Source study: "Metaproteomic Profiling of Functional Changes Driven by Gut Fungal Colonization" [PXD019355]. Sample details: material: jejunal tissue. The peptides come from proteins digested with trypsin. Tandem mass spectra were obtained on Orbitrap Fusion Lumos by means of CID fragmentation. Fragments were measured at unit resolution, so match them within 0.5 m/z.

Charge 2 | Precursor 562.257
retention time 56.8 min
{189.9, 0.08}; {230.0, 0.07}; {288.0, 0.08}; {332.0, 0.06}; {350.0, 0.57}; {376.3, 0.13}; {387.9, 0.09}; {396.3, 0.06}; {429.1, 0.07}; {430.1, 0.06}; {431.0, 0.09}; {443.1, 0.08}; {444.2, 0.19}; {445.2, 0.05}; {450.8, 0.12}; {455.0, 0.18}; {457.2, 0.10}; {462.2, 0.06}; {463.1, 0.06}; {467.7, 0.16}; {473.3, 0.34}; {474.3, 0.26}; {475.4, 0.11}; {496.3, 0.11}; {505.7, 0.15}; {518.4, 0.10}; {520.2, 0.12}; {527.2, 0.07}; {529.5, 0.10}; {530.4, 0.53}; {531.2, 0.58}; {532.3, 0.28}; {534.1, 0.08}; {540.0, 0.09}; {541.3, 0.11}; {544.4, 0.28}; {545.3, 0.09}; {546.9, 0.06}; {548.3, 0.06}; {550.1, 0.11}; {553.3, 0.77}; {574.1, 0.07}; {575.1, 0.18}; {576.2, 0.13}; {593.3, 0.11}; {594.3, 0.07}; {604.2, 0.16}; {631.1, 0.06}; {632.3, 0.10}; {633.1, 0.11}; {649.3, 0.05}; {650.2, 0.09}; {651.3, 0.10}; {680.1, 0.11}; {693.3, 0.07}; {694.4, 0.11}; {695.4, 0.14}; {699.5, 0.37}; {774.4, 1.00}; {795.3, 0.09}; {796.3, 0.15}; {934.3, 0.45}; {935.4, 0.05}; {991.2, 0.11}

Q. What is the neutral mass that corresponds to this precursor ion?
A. 1122.499 Da = 2 × (m/z − 1.00728).

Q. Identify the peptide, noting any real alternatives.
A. [TMT6plex]-DVC[Carbamidomethyl]GLC[Carbamidomethyl]GN
Chance of being right: 99%

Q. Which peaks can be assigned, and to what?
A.
189.9,y2
332.0,y3-H2O
350.0,y3
444.2,b2
463.1,y4
520.2,y5
553.3,precursor-H2O 2+
604.2,b3
680.1,y6
774.4,b5
934.3,b6
935.4,b6 isotope

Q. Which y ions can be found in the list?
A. y2, y3, y4, y5 and y6.

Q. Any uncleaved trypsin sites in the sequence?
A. None were missed.

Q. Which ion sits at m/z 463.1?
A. m/z 463.1 is assigned as y4, that is, the last 4 residues (LCGN), charge 1+.

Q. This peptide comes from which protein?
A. Mucin-2 (Fcgbp, E9Q9C6), residues 582 to 589.